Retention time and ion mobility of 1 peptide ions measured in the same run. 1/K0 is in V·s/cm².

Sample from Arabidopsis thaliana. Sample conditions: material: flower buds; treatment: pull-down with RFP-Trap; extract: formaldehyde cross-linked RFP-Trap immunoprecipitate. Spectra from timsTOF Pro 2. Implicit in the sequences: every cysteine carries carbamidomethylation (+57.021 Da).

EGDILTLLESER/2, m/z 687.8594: 69.8 min, 1/K0 0.974